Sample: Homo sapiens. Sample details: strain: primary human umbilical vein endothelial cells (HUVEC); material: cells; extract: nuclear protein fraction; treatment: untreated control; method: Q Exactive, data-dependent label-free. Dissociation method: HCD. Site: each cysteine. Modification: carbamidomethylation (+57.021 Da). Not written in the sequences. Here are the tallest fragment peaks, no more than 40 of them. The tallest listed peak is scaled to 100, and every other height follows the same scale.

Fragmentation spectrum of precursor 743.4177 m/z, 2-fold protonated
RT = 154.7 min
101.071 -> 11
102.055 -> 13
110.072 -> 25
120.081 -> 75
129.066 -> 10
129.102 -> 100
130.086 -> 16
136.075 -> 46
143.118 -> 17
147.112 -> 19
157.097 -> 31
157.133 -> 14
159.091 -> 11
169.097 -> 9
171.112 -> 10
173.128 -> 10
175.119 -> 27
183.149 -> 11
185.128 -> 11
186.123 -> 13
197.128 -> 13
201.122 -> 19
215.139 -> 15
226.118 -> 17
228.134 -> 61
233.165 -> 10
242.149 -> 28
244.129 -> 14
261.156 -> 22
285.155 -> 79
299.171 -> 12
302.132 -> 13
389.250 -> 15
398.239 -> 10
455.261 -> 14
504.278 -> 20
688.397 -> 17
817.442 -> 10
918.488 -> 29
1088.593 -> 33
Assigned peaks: 147.112: y1 | 261.156: y2 | 389.250: y3 | 504.278: y4 | 688.397: y6 | 817.442: y7 | 918.488: y8 | 1088.593: y10 | 157.097: b1 | 228.134: b2 | 285.155: b3 | 398.239: b4 | 455.261: b5 | 130.086: y1-NH3 | 244.129: y2-NH3 | 129.102: a1 | 101.071: internal-AG-CO | 129.066: internal-AG | 143.118: internal-GL-CO | 157.133: internal-AI-CO | 171.112: internal-GL | 185.128: internal-AI | 197.128: internal-LT-H2O | 215.139: internal-LT | 242.149: internal-AGL | 299.171: internal-AGLG | 302.132: internal-TEA | 102.055: imm E
ID: [Carbamyl]-LAGLGLTEAIDKNK - near certain, 99%
Modified residues: carbamylation on the N-terminus | Mass error: +0.7 ppm | From protein: Serpin H1 (SERPINH1, P50454) | Location: 321-334 | Measured neutral mass: 1484.821 Da | Order taken from the database: A9-I10